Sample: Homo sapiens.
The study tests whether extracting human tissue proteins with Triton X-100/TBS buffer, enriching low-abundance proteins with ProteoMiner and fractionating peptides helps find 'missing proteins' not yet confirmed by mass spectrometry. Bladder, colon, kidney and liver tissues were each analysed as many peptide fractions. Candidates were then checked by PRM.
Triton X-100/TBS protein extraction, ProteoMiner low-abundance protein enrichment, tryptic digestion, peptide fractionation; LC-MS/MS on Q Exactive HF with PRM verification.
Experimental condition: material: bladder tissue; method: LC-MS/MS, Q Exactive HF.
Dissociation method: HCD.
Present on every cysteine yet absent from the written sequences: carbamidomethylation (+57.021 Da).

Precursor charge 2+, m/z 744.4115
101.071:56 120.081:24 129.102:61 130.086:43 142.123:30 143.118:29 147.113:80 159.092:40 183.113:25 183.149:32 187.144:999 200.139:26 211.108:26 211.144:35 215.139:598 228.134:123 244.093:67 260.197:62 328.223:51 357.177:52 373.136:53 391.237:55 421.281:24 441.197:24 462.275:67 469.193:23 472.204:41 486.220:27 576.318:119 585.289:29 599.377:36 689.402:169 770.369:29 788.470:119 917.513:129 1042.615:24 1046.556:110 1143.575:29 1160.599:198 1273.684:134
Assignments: y1 147.11 | y2 260.20 | y3 391.24 | y4 462.28 | y5 576.32 | y6 689.40 | y7 788.47 | y8 917.51 | y9 1046.56 | y10 1160.60 | y11 1273.68 | b2 215.14 | b3 328.22 | y1-H2O 129.10 | y1-NH3 130.09 | y10-NH3 1143.58 | a2 187.14 | int IN-CO 200.14 | int IN 228.13 | int NE 244.09 | int INE 357.18 | int NEE 373.14 | int NEEV 472.20 | int INEE 486.22
Hits: {"TIINEEVLNAMLK": 0.99}
Elemental formula: C65H114N16O21S; Intensity explained: 88%; Backbone bonds with an ion: 11 of 12; Protein: Signal recognition particle subunit SRP54 (SRP54, P61011); Position in protein: 21-33; Neutral mass: 1486.808 Da